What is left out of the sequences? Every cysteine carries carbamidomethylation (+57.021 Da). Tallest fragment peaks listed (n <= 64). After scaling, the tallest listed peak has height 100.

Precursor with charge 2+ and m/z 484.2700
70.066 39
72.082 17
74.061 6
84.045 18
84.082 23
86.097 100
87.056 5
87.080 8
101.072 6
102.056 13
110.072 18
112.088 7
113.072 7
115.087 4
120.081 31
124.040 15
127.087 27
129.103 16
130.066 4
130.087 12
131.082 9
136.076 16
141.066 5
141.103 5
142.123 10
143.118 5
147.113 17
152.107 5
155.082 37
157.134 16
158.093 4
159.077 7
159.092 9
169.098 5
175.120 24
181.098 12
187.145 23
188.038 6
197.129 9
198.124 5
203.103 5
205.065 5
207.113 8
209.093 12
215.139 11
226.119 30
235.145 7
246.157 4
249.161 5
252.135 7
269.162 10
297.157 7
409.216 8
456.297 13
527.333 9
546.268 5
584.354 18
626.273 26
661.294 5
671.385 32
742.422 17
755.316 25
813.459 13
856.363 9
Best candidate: GPAASGPAAIR (very strong)
Modifications: none
Monoisotopic mass: 966.5247 Da
Mass error: +0.8 ppm
Matched intensity: 46%
Cleavages seen: 6 of 10
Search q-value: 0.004
Protein match: Spermidine synthase (SRM, P19623)
Position in protein: 7-17
Taxon: Homo sapiens
Neutral mass: 966.525 Da
Specificity: one end was not made by the enzyme
Ion assignments: immonium P at 70.066 | immonium L/I at 86.097 | immonium R-NH3 at 112.088 | a2 at 127.087 | internal-AS-CO at 131.082 | internal-AS-H2O at 141.066 | internal-PA-CO at 141.103 | b2 at 155.082 | y1-NH3 at 158.093 | internal-AS at 159.077 | internal-PA at 169.098 | y1 at 175.120 | a3 at 198.124 | b3 at 226.119 | a4 at 269.162 | b4 at 297.157 | y5 at 527.333 | y6 at 584.354 | y7 at 671.385 | y8 at 742.422 | y9 at 813.459

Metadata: Sample species: Homo sapiens. Experimental condition: time: 7 h; method: label-free. Cleavage enzyme: trypsin. Frag. method: HCD.